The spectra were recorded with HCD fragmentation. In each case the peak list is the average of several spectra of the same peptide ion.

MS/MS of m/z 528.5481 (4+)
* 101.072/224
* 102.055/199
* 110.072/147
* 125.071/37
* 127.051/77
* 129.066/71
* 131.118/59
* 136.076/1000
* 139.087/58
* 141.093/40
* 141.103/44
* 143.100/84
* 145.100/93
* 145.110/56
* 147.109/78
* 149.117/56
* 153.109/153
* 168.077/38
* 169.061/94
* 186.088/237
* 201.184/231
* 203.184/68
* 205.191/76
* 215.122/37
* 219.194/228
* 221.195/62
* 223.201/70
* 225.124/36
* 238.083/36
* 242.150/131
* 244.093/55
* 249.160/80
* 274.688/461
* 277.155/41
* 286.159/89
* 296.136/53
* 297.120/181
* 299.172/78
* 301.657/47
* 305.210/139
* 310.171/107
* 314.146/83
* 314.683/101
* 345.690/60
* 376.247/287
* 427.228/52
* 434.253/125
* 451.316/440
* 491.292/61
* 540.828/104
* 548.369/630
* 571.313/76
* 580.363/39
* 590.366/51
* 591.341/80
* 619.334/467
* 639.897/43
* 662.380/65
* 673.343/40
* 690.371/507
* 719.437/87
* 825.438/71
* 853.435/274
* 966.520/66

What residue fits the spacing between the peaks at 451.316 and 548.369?
Spacing 97.053 -> proline (P), residue mass 97.053.

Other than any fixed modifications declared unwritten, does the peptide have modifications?
Yes. Reportable: an iTRAQ 8-plex tag on the N-terminus and an iTRAQ 8-plex tag on K14.

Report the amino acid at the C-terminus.
K = lysine.

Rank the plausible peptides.
[+304.2054]-ANEAYLQGQLGNPK[+304.2054]
Probability: 0.99

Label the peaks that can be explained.
101.072 is Q immonium, 102.055 is E immonium, 136.076 is Y immonium, 186.088 is int QG, 242.150 is int LQ, 244.093 is int NE, 249.160 is int YL-CO, 274.688 is y2++, 277.155 is int YL, 299.172 is int LQG, 305.210 is whole tag, 314.146 is int QGQ, 376.247 is b1, 427.228 is int LQGQ, 451.316 is y1, 548.369 is y2, 591.341 is a3, 619.334 is b3, 662.380 is a4, 673.343 is b4-NH3, 690.371 is b4, 719.437 is y4, 825.438 is a5, 853.435 is b5, 966.520 is b6

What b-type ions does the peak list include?
b1, b3, b4, b5 and b6.

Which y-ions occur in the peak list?
y1, y2 and y4.

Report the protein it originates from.
Fructose-bisphosphate aldolase class 2 (fbaA, P0AB71), residues 306 to 319.

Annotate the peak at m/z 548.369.
The ion observed at m/z 548.369 is y2. It represents the last 2 residues (PK), charge 1+.